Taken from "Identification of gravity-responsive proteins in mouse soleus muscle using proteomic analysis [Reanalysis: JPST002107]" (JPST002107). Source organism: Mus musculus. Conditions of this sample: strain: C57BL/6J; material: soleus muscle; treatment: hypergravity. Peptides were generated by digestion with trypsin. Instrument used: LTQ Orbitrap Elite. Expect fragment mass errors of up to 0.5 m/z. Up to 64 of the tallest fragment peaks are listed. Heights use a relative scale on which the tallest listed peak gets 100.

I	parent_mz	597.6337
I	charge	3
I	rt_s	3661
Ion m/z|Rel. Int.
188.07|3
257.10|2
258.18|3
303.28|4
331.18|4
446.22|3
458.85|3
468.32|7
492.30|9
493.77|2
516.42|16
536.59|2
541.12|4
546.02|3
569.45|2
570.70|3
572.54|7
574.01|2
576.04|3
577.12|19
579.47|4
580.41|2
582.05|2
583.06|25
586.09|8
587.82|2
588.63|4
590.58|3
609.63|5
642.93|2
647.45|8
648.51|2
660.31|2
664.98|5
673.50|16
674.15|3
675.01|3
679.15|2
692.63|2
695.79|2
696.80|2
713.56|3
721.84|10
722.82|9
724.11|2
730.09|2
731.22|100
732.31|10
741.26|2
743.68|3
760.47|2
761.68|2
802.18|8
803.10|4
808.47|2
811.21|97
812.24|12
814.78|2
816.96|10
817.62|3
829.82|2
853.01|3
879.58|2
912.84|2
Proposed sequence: (cam)-IC(cam)DQWDRLGTLTQK (high)
Modified residues: carbamidomethylation on the N-terminus and carbamidomethylation on C2; Elemental formula: C76H123N23O25S; Matched intensity: 53%; Backbone bonds with an ion: 5 of 13; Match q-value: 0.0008; Source protein: Alpha-actinin-2 (Actn2, Q9JI91); Position in protein: 486-499; Precursor neutral mass: 1789.879 Da
Assignments:
y(6) 647.45
y(8)++ 458.85
y(11)++ 673.50
y(12)++ 731.22
y(13)++ 811.21
b(2) 331.18
b(3) 446.22
y(2)-NH3 258.18
y(12)-H2O++ 721.84
b(7)++ or y(9)++ 516.42
y(6) 13C 648.51